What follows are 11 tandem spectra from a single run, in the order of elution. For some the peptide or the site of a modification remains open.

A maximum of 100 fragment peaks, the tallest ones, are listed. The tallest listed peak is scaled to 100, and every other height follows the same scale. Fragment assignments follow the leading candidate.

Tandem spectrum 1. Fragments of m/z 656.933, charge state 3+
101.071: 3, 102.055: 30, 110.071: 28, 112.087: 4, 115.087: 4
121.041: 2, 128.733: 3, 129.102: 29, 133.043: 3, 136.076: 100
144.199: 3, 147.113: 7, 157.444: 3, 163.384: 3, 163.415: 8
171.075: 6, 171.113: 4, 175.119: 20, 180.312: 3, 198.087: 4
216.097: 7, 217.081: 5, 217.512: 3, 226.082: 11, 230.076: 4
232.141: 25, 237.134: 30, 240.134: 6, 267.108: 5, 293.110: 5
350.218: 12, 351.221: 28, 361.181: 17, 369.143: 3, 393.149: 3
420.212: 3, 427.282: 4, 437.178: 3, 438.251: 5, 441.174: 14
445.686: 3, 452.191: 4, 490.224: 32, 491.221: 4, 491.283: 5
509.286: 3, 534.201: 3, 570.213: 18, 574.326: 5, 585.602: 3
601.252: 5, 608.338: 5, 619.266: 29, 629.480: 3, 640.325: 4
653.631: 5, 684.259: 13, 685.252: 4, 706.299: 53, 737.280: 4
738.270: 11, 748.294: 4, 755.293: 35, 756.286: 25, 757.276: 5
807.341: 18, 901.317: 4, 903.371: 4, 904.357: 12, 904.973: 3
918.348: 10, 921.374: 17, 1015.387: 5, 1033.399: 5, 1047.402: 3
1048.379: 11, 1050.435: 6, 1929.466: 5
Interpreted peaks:
175.119	y1
232.141	y2
361.181	y3
490.224	y4
619.266	y5
706.299	y6
807.341	y7
921.374	y8
1050.435	y9
441.174	b4
570.213	b5
684.259	b6
755.293	b7
918.348	b8
1047.402	b9
601.252	y5-18
903.371	y8-18
904.357	y8-17
452.191	y8-18(2+)
1033.399	y9-17
737.280	b7-18
738.270	b7-17
369.143	b7-18(2+)
901.317	b8-17
198.087	NT-18 internal
216.097	NT internal
217.081	SE internal
267.108	EH internal
293.110	YE internal
102.055	immonium E
110.071	immonium H
112.087	immonium R-17
136.076	immonium Y
Rank 1: SSEHENAYENTSEEEGR via the M+1 peak (near certain, 99%)
Taxon: Sus scrofa

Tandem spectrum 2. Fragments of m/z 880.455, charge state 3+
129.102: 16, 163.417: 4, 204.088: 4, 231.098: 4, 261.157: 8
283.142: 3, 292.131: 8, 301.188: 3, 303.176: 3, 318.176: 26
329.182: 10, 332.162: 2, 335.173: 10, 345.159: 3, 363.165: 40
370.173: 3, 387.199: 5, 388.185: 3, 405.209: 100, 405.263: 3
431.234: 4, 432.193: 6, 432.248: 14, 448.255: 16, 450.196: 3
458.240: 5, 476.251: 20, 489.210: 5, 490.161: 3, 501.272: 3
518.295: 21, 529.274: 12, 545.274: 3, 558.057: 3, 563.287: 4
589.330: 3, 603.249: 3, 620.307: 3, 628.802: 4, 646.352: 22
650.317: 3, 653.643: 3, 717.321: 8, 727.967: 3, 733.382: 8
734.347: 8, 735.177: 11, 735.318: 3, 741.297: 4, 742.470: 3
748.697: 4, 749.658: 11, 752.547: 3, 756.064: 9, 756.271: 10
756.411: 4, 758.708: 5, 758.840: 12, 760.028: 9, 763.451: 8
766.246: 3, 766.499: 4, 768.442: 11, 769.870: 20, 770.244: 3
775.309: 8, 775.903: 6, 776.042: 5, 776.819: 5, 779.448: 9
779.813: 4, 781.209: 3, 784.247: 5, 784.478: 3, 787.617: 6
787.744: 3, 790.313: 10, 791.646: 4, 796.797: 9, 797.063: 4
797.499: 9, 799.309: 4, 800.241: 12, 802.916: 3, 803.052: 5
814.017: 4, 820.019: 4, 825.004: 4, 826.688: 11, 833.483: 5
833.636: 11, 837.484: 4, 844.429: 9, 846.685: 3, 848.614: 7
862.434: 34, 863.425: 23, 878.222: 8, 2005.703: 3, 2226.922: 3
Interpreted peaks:
261.157	y2
318.176	y3
405.209	y4
518.295	y5
589.330	y6
646.352	y7
733.382	y8
129.102	y1-18
387.199	y4-18
388.185	y4-17
862.434	y9-18
863.425	y9-17
501.272	b4-18
292.131	FSG internal
329.182	SGAI internal
363.165	FSGA internal
Rank 1: Q(+0.98)LIYSTNSRPTGVPSRFSGAISGNK via the M+1 peak (likely, 75%)

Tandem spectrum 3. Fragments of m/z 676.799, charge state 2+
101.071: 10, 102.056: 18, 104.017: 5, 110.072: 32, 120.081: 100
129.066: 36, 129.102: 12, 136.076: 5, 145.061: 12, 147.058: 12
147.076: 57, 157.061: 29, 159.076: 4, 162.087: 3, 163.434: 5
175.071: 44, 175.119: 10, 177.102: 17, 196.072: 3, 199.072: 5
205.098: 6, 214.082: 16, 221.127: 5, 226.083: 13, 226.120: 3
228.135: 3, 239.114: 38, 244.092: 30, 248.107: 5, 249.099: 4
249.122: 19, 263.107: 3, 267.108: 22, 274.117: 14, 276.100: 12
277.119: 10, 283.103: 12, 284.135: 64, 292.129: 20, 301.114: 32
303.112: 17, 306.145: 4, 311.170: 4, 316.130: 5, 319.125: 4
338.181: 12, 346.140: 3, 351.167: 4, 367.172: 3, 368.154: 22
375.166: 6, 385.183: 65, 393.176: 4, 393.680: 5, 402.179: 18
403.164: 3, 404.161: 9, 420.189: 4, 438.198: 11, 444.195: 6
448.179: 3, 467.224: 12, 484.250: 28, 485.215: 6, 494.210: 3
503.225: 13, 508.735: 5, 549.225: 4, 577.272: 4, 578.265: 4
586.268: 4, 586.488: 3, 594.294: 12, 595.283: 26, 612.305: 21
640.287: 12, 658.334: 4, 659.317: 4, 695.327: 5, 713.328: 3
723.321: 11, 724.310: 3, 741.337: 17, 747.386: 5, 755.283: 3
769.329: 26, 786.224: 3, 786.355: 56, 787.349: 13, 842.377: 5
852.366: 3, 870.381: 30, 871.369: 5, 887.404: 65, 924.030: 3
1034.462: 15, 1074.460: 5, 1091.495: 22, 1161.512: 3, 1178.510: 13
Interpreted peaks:
147.076	y1
284.135	y2
385.183	y3
484.250	y4
612.305	y5
786.355	y6
393.680	y6(2+)
887.404	y7
1034.462	y8
1091.495	y9
175.071	b2
319.125	b4
129.066	y1-18
267.108	y2-17
367.172	y3-18
368.154	y3-17
467.224	y4-17
594.294	y5-18
595.283	y5-17
769.329	y6-17
870.381	y7-17
508.735	y8-18(2+)
1074.460	y9-17
157.061	b2-18
244.092	b3-18
301.114	b4-18
448.179	b5-18
549.225	b6-18
145.061	SG internal
177.102	GF-28 internal
205.098	GF internal
221.127	FT-28 internal
228.135	QV internal
239.114	TH internal
248.107	TC[+71.0371]-28 internal
249.122	FT internal
274.117	SGF-18 internal
276.100	TC[+71.0371] internal
292.129	SGF internal
303.112	C[+71.0371]Q internal
306.145	GFT internal
338.181	VTH internal
393.176	SGFT internal
402.179	C[+71.0371]QV internal
404.161	TC[+71.0371]Q internal
503.225	TC[+71.0371]QV internal
101.071	immonium Q
110.072	immonium H
120.081	immonium F
Rank 1: SSSGFTC[+71.0371]QVTHQ (very likely, 90%)
Taxon: Sus scrofa

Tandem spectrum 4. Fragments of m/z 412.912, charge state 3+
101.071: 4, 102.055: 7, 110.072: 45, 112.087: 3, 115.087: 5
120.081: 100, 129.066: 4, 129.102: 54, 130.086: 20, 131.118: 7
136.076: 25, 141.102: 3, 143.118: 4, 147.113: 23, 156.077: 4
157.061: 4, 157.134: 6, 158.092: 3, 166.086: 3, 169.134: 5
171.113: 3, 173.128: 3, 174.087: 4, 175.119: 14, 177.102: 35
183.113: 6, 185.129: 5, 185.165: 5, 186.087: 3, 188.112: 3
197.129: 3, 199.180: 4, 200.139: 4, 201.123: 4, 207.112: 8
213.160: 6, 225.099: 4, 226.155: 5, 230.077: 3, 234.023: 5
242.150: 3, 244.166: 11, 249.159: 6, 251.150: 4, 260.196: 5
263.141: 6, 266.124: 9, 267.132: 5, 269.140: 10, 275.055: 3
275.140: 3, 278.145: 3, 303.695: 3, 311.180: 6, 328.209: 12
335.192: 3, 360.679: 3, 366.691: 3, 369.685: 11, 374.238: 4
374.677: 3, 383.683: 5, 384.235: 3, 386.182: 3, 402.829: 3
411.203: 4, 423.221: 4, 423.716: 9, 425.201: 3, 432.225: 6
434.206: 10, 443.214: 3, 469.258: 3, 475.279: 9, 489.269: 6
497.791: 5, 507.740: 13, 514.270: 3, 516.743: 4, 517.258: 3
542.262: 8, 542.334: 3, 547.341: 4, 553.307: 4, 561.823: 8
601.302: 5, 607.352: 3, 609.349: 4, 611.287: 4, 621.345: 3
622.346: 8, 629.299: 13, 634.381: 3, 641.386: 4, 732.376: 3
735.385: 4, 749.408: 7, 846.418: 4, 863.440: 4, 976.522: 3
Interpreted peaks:
147.113	y1
260.196	y2
244.166	y4(2+)
749.408	b6
863.440	b7
432.225	b7(2+)
976.522	b8
129.102	y1-18
130.086	y1-17
732.376	b6-17
366.691	b6-17(2+)
846.418	b7-17
423.221	b7-18(2+)
423.716	b7-17(2+)
112.087	immonium R-17
120.081	immonium F
Rank 1: TFTRRSNLIK via the M+1 peak (long shot, 35%)

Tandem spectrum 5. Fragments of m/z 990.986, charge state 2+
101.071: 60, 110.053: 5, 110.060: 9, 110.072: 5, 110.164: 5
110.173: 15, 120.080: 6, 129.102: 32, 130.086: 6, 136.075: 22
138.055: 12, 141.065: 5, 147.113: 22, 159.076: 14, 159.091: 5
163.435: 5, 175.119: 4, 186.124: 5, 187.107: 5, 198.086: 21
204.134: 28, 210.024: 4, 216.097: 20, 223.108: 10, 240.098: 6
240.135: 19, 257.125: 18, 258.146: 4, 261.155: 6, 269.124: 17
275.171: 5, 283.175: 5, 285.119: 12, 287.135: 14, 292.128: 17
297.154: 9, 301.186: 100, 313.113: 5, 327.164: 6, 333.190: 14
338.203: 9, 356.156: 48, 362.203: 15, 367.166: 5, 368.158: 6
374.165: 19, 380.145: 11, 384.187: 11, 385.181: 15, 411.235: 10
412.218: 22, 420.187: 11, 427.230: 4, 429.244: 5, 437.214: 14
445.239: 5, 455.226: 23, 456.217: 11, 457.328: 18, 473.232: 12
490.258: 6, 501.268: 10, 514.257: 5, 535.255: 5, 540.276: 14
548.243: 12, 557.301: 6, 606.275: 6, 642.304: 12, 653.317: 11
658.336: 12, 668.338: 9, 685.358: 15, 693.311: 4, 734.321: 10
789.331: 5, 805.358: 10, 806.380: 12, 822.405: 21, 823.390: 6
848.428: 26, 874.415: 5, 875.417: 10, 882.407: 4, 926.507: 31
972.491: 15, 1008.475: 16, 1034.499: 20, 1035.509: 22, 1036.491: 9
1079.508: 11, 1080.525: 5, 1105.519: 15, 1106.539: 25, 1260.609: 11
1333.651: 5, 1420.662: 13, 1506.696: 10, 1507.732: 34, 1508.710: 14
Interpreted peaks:
147.113	y1
204.134	y2
275.171	y3
822.405	y7
1008.475	y8
1079.508	y9
540.276	y9(2+)
1507.732	y13
159.076	b2
287.135	b3
374.165	b4
473.232	b5
972.491	b10
129.102	y1-18
130.086	y1-17
186.124	y2-18
187.107	y2-17
258.146	y3-17
514.257	y5-17
141.065	b2-18
269.124	b3-18
356.156	b4-18
455.226	b5-18
456.217	b5-17
445.239	a5
257.125	QAG internal
385.181	QQQ internal
420.187	YQQ internal
548.243	YQQQ internal
101.071	immonium Q
136.075	immonium Y
159.091	immonium W
Rank 1: ASQSVSNNLAWYQQQAGK via the M+1 peak (very likely, 85%); else ASQSVSNN(+0.98)LAWYQQQAGK (long shot, 5%); else ASQSVSN(+0.98)NLAWYQQQAGK (long shot, 5%)

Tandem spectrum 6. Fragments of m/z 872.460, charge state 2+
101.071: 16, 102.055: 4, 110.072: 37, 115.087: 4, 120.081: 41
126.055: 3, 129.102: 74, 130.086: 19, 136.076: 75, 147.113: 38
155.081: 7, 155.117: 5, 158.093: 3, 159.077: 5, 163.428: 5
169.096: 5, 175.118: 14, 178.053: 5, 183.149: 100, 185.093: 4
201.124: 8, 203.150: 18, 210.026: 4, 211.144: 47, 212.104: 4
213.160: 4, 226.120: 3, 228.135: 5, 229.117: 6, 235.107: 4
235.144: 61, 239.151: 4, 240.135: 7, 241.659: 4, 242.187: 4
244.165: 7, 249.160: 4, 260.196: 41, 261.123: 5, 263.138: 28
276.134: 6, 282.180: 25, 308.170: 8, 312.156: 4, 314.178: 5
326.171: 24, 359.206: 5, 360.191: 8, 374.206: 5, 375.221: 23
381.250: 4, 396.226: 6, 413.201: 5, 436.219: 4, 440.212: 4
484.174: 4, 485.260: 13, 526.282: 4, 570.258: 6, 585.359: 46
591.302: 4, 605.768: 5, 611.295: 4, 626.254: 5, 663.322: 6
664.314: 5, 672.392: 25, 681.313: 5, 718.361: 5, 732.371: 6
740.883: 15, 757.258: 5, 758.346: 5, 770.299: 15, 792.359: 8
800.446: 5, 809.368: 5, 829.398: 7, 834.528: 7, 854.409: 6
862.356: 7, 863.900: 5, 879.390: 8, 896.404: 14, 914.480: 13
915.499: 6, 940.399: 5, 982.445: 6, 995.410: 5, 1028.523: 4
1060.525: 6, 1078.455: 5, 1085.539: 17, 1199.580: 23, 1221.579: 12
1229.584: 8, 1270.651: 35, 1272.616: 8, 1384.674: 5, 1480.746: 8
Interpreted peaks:
147.113	y1
260.196	y2
375.221	y3
585.359	y5
672.392	y6
800.446	y7
914.480	y8
1028.523	y9
1085.539	y10
1199.580	y11
1270.651	y12
1480.746	y14
740.883	y14(2+)
263.138	b2
360.191	b3
129.102	y1-18
130.086	y1-17
242.187	y2-18
591.302	y11-18(2+)
732.371	y14-17(2+)
235.144	a2
282.180	PIA internal
326.171	PID internal
374.206	YPI internal
413.201	SPID internal
101.071	immonium Q
136.076	immonium Y
Rank 1: VYPIANGNNQSPIDIK via the M+1 peak (near certain, 99%)
Taxon: Sus scrofa

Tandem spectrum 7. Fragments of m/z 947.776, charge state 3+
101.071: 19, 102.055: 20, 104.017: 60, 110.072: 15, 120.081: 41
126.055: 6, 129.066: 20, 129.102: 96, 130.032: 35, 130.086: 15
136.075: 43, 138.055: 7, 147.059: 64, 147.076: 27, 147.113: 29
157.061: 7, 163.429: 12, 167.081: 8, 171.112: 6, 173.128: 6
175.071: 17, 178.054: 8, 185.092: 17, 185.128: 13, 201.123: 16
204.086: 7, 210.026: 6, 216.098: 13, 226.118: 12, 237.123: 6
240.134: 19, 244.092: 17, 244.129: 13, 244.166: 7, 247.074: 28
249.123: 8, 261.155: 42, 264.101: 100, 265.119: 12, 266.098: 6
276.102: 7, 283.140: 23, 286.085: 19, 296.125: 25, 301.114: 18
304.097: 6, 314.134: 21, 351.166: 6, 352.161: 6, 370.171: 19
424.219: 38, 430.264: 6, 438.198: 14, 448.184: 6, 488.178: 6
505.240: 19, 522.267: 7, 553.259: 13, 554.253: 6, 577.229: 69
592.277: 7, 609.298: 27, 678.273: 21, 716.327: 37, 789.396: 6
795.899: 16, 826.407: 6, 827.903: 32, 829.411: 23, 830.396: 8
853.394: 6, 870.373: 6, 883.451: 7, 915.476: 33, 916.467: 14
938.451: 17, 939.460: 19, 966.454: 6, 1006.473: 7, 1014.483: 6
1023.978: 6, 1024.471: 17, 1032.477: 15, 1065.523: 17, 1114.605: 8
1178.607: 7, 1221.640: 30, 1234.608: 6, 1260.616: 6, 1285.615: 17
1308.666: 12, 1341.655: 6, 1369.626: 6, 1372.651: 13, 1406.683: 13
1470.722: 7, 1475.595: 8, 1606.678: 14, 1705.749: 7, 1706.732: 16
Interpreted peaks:
264.101	y2
577.229	y5
678.273	y6
1006.473	y9
1234.608	y11
175.071	b2
853.394	b16(2+)
1032.477	b19(2+)
609.298	y11-17(2+)
157.061	b2-18
244.092	b3-18
301.114	b4-18
448.184	b5-18
1475.595	b14-18
1023.978	b19-17(2+)
147.076	a2
296.125	PSE-18 internal
314.134	PSE internal
430.264	KTVT internal
488.178	PSEC[+71.0371] internal
101.071	immonium Q
102.055	immonium E
110.072	immonium H
120.081	immonium F
1024.471	b19-17(2+)+i
Rank 1: SSSGFTC[+71.0371]QVTHEGTIVEKTVTPSEC[+71.0371]A via the M+1 peak (very likely, 90%)

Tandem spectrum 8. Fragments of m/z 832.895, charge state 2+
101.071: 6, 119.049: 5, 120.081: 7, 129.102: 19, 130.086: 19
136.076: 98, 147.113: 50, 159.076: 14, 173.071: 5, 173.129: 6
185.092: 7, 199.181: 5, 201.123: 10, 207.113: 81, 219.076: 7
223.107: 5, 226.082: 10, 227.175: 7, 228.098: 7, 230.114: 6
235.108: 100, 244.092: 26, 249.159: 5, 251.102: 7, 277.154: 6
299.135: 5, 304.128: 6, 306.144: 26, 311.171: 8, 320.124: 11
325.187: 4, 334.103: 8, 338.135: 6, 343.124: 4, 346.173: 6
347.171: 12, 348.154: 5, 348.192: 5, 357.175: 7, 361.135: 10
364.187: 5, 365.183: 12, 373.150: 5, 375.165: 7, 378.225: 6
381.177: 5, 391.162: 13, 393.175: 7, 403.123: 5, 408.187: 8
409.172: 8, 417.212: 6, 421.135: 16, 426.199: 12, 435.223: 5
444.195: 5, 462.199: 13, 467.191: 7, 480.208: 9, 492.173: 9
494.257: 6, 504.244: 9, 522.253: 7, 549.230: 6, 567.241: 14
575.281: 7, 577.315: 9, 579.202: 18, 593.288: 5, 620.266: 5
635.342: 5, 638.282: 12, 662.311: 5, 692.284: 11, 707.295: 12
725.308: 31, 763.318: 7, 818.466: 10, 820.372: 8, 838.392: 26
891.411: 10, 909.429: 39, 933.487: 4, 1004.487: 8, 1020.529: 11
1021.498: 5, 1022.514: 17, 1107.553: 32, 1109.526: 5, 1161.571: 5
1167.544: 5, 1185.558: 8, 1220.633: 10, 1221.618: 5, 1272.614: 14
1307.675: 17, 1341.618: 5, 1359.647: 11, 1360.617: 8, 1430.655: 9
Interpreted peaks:
147.113	y1
365.183	y2
567.241	y4
638.282	y5
725.308	y6
838.392	y7
909.429	y8
1022.514	y9
593.288	y10(2+)
1272.614	y11
1359.647	y12
235.108	b2
306.144	b3
393.175	b4
480.208	b5
129.102	y1-18
130.086	y1-17
347.171	y2-18
348.154	y2-17
549.230	y4-18
620.266	y5-18
707.295	y6-18
820.372	y7-18
891.411	y8-18
1341.618	y12-18
375.165	b4-18
462.199	b5-18
207.113	a2
159.076	AS internal
173.129	LS-28 internal
201.123	LS internal
223.107	SY-28 internal
230.114	AAS internal
249.159	YL-28 internal
251.102	SY internal
277.154	YL internal
320.124	SSY-18 internal
334.103	DW(+31.99) internal
338.135	SSY internal
346.173	SYL-18 internal
348.192	YLA internal
361.135	SASD internal
364.187	SYL internal
403.123	SDW(+31.99)-18 internal
409.172	ASSY internal
421.135	SDW(+31.99) internal
435.223	SYLA internal
492.173	ASDW(+31.99) internal
136.076	immonium Y
Rank 1: YAASSYLALSASDW(+31.99)K (very likely, 90%)

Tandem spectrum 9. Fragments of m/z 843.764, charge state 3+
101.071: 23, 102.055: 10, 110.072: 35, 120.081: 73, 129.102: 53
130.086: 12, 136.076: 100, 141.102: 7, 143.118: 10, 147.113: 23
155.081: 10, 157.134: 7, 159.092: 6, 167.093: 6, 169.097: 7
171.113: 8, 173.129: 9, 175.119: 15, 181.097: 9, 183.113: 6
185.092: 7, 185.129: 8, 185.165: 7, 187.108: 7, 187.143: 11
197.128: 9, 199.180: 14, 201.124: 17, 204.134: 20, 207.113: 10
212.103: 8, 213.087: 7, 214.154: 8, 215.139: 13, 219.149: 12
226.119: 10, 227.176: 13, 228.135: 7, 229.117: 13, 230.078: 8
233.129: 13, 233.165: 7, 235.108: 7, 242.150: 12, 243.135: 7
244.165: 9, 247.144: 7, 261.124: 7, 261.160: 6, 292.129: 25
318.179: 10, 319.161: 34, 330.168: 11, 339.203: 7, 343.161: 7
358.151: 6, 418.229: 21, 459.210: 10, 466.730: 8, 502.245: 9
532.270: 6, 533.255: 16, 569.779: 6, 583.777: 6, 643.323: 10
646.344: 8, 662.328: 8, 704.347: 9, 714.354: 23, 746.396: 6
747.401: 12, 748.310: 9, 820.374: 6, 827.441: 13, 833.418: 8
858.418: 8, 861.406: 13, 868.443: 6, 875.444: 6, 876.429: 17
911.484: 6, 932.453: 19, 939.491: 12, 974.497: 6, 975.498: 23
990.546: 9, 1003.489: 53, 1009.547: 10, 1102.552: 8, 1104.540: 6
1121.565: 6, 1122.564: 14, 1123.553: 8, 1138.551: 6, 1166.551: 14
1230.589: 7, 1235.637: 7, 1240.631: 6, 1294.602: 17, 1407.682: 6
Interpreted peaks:
147.113	y1
204.134	y2
319.161	y3
418.229	y4
533.255	y5
646.344	y6
747.401	y7
876.429	y8
975.498	y9
1122.564	y10
1235.637	y11
201.124	b2
861.406	b7
932.453	b8
466.730	b8(2+)
1003.489	b9
502.245	b9(2+)
1166.551	b10
583.777	b10(2+)
1294.602	b11
1407.682	b12
704.347	b12(2+)
129.102	y1-18
130.086	y1-17
187.108	y2-17
858.418	y8-18
1104.540	y10-18
183.113	b2-18
939.491	b9-64
1102.552	b10-64
173.129	a2
833.418	a7
1138.551	a10
157.134	IA-28 internal
185.129	IA internal
187.143	TI-28 internal
197.128	TI-18 internal
207.113	AY-28 internal
214.154	QL-28 internal
215.139	TI internal
219.149	FV-28 internal
229.117	LD internal
233.165	LF-28 internal
235.108	AY internal
242.150	QL internal
247.144	FV internal
261.124	M(+15.99)I internal
261.160	LF internal
292.129	YQ internal
459.210	ETID internal
101.071	immonium Q
102.055	immonium E
120.081	immonium F
136.076	immonium Y
Rank 1: SLDREM(+15.99)IAAYQLFVETIDVN(+0.98)GK (very likely, 90%)

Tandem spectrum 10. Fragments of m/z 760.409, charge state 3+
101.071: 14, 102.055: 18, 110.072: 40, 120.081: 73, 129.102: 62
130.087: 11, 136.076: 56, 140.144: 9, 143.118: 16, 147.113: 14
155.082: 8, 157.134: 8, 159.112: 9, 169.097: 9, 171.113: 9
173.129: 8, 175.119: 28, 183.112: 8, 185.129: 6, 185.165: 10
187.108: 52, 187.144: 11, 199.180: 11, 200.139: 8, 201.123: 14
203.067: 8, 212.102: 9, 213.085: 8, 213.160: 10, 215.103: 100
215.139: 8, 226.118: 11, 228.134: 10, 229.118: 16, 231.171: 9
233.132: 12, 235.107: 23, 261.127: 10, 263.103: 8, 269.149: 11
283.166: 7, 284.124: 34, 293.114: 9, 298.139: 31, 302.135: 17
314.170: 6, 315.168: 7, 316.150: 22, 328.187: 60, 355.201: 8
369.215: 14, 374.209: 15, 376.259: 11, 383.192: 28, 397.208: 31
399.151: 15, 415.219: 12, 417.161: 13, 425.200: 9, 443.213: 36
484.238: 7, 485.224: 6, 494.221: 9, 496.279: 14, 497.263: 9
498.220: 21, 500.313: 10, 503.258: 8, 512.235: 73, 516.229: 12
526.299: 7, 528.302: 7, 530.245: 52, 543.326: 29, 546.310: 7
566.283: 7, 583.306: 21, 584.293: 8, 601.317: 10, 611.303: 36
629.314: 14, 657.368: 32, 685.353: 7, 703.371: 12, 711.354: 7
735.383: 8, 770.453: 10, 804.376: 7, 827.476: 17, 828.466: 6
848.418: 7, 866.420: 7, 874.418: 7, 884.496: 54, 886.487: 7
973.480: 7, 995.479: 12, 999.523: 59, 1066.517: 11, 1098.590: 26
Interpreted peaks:
175.119	y1
543.326	y5
657.368	y6
770.453	y7
827.476	y8
884.496	y9
999.523	y10
1098.590	y11
261.127	b2
374.209	b3
503.258	b4
703.371	b6
995.479	b8
1066.517	b9
526.299	y5-17
685.353	b6-18
848.418	b7-18
233.132	a2
228.134	GGI internal
314.170	EAI internal
328.187	IVD internal
369.215	PASL internal
102.055	immonium E
136.076	immonium Y
Rank 1: M(+15.99)LLEVTYEAIVDGGINPASLR via the M+2 peak (very likely, 90%)

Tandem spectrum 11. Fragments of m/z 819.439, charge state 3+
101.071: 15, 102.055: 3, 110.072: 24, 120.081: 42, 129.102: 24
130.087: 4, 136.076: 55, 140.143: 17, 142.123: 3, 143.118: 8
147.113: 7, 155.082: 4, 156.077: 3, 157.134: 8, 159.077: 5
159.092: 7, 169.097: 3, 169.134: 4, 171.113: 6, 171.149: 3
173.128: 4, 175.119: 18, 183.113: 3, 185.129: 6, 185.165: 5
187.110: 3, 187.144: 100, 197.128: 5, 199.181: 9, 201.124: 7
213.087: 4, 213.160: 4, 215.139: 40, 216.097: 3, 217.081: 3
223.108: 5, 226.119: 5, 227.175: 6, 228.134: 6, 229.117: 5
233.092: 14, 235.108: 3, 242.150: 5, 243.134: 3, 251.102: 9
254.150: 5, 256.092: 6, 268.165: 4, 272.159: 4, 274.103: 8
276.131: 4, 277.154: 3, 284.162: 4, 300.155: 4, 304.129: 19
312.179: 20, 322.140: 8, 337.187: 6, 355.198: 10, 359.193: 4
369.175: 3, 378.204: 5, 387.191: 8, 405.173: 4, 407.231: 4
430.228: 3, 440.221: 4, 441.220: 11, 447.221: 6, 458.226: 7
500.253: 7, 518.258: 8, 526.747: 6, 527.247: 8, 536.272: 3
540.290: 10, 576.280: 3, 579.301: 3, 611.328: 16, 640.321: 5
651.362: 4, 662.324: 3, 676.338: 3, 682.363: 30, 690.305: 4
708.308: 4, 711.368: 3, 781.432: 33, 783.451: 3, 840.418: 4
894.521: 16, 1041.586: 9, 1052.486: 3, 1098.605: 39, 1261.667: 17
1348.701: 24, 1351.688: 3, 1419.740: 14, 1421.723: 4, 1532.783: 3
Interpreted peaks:
175.119	y1
312.179	y2
441.220	y3
540.290	y4
611.328	y5
682.363	y6
781.432	y7
894.521	y8
1041.586	y9
1098.605	y10
1261.667	y11
1348.701	y12
1419.740	y13
215.139	b2
378.204	b3
536.272	b5
197.128	b2-18
447.221	b4-18
518.258	b5-18
187.144	a2
143.118	IG-28 internal
157.134	AI-28 internal
159.077	SA internal
171.113	IG internal
185.129	AI internal
185.165	IV-28 internal
201.124	DL-28 internal
213.160	IV internal
217.081	TD internal
223.108	YS-28 internal
229.117	DL internal
233.092	YS-18 internal
242.150	AIG internal
251.102	YS internal
254.150	SAI-18 internal
256.092	GTD-18 internal
272.159	SAI internal
274.103	GTD internal
277.154	IY internal
300.155	DLA internal
304.129	YSA-18 internal
322.140	YSA internal
102.055	immonium E
110.072	immonium H
120.081	immonium F
136.076	immonium Y
Rank 1: TIYSAIGTDLASYGFIVAAVEHR via the M+2 peak (very likely, 90%)
Taxon: Sus scrofa

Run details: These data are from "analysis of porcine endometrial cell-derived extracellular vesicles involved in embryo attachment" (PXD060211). Sample origin: Sus scrofa domesticus. Conditions of this sample: strain: primary endometrial cells; material: extracellular vesicles from cell culture medium; medium: DMEM without fetal bovine serum. The proteins underwent trypsin digestion. MS instrument: Q Exactive.